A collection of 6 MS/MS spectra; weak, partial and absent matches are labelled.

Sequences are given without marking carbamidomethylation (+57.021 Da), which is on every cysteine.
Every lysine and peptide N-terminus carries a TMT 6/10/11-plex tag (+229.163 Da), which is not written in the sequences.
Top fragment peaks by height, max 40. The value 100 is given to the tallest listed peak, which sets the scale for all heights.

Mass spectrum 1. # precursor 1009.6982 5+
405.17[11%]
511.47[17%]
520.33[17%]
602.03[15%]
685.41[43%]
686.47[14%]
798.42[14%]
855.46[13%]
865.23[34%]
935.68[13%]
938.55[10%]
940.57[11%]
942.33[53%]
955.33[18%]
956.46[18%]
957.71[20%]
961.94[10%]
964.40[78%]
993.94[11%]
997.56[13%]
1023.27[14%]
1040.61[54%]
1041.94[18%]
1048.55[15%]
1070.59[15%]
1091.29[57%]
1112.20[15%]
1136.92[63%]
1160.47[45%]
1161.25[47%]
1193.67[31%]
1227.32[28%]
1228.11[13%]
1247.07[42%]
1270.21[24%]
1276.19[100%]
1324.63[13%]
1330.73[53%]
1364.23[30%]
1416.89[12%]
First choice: unassigned

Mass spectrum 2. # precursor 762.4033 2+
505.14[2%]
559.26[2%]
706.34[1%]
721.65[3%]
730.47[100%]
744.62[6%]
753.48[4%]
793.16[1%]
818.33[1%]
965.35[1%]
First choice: no confident match

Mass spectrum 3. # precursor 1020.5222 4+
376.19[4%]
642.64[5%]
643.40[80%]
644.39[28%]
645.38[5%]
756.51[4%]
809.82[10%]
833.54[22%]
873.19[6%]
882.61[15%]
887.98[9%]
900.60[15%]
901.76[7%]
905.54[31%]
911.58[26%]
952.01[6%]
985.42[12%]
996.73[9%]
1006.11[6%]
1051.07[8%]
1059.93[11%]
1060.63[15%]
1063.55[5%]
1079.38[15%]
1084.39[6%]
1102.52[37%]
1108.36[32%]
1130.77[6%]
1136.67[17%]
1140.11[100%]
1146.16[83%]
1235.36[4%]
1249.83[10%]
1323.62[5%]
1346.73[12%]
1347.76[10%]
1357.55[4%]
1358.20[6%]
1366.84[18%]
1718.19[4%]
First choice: no confident match

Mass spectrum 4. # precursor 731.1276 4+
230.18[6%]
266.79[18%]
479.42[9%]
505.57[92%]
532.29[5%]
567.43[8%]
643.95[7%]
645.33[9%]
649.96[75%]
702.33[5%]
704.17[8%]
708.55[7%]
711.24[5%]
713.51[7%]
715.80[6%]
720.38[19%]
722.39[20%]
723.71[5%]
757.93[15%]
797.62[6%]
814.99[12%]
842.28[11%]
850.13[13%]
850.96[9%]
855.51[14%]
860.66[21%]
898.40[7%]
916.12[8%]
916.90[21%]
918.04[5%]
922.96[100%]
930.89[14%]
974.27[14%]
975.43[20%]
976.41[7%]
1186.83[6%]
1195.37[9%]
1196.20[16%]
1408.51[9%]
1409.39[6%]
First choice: LSTNTNDSCADSSKYTADRK
Chance of being right: 99%
Other possibilities: -
Labelled peaks: 649.96 = y13+++ | 860.66 = y19+++ or b6+ | 975.43 = b7+ | 266.79 = y2++ | 1196.20 = y17++ | 757.93 = y9++ | 930.89 = y12++ | 974.27 = y13++ | 814.99 = y10++ | 842.28 = b6-H2O+ or y11-NH3++ | 645.33 = b4+ | 1408.51 = b11+ | 1195.37 = b18++ | 567.43 = y11+++ | 976.41 = b7+ iso1 | 1409.39 = b11+ iso1 | 532.29 = y2+

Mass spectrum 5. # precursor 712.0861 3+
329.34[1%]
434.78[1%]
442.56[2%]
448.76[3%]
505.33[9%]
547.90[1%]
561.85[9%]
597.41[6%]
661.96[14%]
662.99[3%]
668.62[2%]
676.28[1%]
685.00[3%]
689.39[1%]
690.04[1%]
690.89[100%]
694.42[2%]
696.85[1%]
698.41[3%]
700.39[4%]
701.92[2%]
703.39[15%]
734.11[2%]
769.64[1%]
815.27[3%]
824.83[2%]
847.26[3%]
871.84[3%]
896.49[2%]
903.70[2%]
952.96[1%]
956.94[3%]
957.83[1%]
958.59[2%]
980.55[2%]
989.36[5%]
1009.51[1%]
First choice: none found

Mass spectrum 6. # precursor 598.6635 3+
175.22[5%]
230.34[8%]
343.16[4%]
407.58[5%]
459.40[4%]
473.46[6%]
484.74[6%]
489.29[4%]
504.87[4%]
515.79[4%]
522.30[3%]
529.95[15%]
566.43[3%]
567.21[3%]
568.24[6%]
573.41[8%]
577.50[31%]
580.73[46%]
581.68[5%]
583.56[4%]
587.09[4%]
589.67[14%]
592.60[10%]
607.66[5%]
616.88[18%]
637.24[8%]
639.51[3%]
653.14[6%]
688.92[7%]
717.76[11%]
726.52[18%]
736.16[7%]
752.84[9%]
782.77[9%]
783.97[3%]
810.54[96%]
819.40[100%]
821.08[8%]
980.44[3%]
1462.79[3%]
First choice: INKMLSCAGADR
Chance of being right: 99%
Other possibilities: -
Labelled peaks: 810.54 = b11++ | 726.52 = y11++ | 529.95 = b5++ | 592.60 = p-H2O+++ | 752.84 = b10++ | 573.41 = b6++ | 688.92 = b8++ | 736.16 = y7+ | 484.74 = y11+++ | 473.46 = b4++ | 175.22 = y1+ | 489.29 = y5+ | 980.44 = y9+

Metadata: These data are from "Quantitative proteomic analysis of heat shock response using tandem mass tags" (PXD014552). Material from Saccharomyces cerevisiae was analysed. Yeast proteome changes during the heat shock response were quantified with TMT 2-plex labelling to assess the precision of peptide-level quantitation using multinotch MS3. Each labelled mix combines two conditions, was fractionated by basic-pH reversed-phase chromatography, and was analysed as a series of fractions; three such experiments were run. Fragments were measured at unit resolution, so match them within 0.5 m/z.